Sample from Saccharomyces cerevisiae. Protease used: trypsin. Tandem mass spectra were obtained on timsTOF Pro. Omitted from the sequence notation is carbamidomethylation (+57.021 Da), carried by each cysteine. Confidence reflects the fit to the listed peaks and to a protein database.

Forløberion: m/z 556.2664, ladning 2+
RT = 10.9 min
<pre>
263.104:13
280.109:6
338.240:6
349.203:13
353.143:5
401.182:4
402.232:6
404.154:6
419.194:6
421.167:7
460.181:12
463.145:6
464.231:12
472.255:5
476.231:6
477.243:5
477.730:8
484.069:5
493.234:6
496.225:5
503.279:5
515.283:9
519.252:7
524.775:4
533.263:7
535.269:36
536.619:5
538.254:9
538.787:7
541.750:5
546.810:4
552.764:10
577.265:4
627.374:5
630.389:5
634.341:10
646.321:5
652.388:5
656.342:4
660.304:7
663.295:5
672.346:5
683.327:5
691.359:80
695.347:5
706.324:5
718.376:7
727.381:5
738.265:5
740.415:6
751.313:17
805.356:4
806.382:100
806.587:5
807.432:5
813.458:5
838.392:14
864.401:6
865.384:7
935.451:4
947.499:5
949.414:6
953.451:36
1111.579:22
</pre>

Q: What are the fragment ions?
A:
* 349.203 = y3
* 421.167 = b4
* 460.181 = b5-H2O
* 464.231 = y4
* 535.269 = y5
* 577.265 = b6
* 634.341 = y6
* 691.359 = y7
* 806.382 = y8
* 935.451 = y9-H2O
* 953.451 = y9

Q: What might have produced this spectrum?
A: GTFDGVADTTK [near certain]